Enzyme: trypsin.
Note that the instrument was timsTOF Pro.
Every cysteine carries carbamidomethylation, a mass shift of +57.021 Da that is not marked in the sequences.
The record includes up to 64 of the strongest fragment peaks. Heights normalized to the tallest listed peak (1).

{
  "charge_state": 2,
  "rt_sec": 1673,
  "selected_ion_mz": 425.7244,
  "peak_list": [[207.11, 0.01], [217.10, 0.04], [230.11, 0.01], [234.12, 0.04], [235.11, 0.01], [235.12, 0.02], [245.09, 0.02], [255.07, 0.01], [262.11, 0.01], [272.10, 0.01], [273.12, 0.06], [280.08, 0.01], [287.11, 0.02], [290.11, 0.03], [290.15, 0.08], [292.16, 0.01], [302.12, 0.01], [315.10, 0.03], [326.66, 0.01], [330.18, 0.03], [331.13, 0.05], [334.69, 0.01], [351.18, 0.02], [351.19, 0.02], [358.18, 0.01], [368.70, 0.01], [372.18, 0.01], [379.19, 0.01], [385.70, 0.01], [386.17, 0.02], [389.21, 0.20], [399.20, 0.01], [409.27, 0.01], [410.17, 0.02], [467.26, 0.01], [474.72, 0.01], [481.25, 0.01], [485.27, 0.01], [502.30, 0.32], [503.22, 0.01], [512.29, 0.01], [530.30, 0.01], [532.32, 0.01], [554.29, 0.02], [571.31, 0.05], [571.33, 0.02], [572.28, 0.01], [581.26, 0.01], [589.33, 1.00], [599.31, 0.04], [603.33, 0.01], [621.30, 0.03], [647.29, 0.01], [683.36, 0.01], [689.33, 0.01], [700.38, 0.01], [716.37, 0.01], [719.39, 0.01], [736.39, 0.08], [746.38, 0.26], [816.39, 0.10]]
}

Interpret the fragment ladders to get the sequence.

With a charge of 2+, the precursor at m/z 425.7244 amounts to 849.434 Da as a neutral molecule.

y series read C-terminus first; origin at water plus a proton (19.018):
y2 290.15: +271.13 = a gap that may be D + R (this step gives no order)
y3 389.21: +99.06 = V
y4 502.30: +113.09 = L/I
y5 589.33: +87.03 = S
y6 736.39: +147.06 = F
Mass difference, last y ion to MH+: 114.05 = N

These singly charged ions give only part of the sequence: NFSLV[gap 271.13]. Leu and Ile weigh the same, so both are written L.

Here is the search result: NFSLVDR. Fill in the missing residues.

DR accounts for the 271.13 gap (calc. 271.128).
The whole peptide comes to 849.434 Da, against 849.434 measured.

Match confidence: almost certain
Annotation: 290.15 = y2 +DR | 389.21 = y3 +V | 502.30 = y4 +L | 589.33 = y5 +S | 736.39 = y6 +F | 368.70 = y6^2+ | 273.12 = y2-17 | 372.18 = y3-17 | 485.27 = y4-17 | 571.31 = y5-18 | 234.12 = a2 | 207.11 = int(FS-28) | 217.10 = int(FS-18) | 235.11 = int(FS)